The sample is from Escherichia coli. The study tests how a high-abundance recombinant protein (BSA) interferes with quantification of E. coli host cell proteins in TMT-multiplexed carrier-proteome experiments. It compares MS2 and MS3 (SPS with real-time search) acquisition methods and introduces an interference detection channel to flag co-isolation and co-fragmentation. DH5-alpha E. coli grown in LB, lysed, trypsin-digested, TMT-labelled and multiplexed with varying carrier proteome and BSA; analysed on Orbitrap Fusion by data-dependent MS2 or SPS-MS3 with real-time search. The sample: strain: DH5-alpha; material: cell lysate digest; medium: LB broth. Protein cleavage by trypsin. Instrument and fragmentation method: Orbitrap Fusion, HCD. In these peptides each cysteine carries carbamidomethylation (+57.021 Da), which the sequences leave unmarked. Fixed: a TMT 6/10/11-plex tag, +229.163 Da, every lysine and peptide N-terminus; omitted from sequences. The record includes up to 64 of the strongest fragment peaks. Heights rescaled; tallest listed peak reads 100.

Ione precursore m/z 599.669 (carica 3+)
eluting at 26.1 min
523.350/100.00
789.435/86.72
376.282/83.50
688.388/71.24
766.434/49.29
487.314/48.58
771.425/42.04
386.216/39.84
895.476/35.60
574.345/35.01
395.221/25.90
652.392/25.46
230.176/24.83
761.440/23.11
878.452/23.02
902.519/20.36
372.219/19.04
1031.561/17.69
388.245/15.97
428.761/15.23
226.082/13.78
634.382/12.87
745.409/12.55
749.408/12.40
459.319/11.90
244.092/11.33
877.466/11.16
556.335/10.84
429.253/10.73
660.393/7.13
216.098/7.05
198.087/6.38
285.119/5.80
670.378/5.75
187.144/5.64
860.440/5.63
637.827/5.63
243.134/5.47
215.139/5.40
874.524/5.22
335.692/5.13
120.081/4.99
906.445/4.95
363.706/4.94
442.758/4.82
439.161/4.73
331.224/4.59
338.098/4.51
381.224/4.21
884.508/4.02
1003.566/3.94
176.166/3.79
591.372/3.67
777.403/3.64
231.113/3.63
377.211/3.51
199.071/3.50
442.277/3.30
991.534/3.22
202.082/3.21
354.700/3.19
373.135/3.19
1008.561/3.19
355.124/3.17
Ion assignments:
376.282: y1 +K
523.350: y2 +F
652.392: y3 +E
766.434: y4 +N
895.476: y5 +E
1008.561: y6 +L
331.224: b1 +T
388.245: b2 +G
487.314: b3 +V
574.345: b4 +S
688.388: b5 +N
789.435: b6 +T
902.519: b7 +L
1031.561: b8 +E
634.382: y3-18
749.408: y4-17
877.466: y5-18
878.452: y5-17
991.534: y6-17
556.335: b4-18
670.378: b5-18
771.425: b6-18
884.508: b7-18
459.319: a3
660.393: a5
761.440: a6
874.524: a7
1003.566: a8
187.144: internal TL-28
198.087: internal NT-18
202.082: internal SN
215.139: internal TL
216.098: internal NT
226.082: internal EN-18
243.134: internal LE
244.092: internal EN
120.081: immonium F
Best match: TGVSNTLENEFK
Est. probability: 0.99
Elemental formula: C73[13C]8H131N17[15N]2O26
Calculated monoisotopic mass: 1795.9722 Da
Intensity explained: 78%
Bond coverage: 11 of 11
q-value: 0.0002
Protein's organism: Escherichia coli
Precursor neutral mass: 1795.985 Da